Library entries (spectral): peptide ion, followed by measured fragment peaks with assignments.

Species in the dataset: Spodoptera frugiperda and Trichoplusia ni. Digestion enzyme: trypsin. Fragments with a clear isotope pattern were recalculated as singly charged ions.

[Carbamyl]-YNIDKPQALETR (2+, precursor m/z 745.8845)
129.103:0.08
136.076:0.02 (Y immonium)
171.076:0.01
175.118:0.04 (y1)
179.082:0.07 (a1)
189.087:0.01
200.139:0.03 (int(NI-CO))
207.077:0.10 (b1)
217.082:0.05
226.118:0.05 (int(PQ))
227.102:0.02
228.135:0.01 (int(NI))
233.131:0.01
244.129:0.04 (int(DK))
244.165:0.06
278.114:0.17
297.156:0.01 (int(PQA))
304.092:0.02 (b2-NH3)
321.119:0.23 (b2)
343.162:0.03 (int(NID))
346.179:0.01
355.197:0.02
382.229:0.01
405.207:0.03 (y3)
407.721:0.01 (y7 2+)
434.202:0.02 (b3)
489.196:0.01
518.294:0.02 (y4)
529.291:0.02 (y9 2+)
551.325:0.13
585.824:0.01 (y10 2+)
589.328:0.04 (y5)
634.330:0.01 (y11-NH3 2+)
715.869:0.02
717.394:0.03 (y6)
795.239:0.01
797.413:0.03 (y7-NH3)
798.437:0.02
814.442:1.00 (y7)
942.537:0.32 (y8)
959.955:0.01
1040.537:0.01 (y9-NH3)
1057.564:0.39 (y9)
1064.460:0.01
1170.642:0.07 (y10)
1284.692:0.08 (y11)
1447.761:0.20
1473.741:0.11
1490.765:0.34 (p)
Assignment confidence: 0.85